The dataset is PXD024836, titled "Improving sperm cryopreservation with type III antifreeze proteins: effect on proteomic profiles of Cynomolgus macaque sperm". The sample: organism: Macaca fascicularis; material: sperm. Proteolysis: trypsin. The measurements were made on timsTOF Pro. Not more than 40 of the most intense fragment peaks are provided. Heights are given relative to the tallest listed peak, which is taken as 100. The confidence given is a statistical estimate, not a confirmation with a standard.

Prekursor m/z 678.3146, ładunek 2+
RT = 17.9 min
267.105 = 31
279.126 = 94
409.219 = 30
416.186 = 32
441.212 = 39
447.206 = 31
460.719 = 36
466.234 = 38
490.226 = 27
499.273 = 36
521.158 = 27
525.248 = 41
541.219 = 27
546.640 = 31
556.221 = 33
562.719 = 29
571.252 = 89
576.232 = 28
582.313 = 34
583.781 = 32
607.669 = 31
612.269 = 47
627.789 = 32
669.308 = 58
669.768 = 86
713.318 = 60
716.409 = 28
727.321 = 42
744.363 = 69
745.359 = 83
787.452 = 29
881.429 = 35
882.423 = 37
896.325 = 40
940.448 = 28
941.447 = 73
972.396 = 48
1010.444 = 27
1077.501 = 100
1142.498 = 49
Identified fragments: y2 (279.126) | y3 (416.186) | y6 (744.363) | y7 (881.429) | y7^2+ (441.212) | y8 (1010.444) | y9^2+ (571.252) | y10^2+ (627.789) | b5 (612.269) | b6 (713.318) | b8 (940.448) | b9 (1077.501) | y6-17 (727.321) | precursor-18^2+ (669.308) | internal HTLN (466.234)
Peptide call: TIMEHTLNHPY (99%)
Mods: none | Chemical formula: C60H90N16O18S | Theoretical neutral mass: 1354.6340 Da | Mass error: -14.2 ppm | Explained intensity: 45% | Bonds covered: 8 of 10 | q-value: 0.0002 | Precursor neutral mass: 1354.615 Da | Residues whose order the peaks leave open: L7-N8, P10-Y11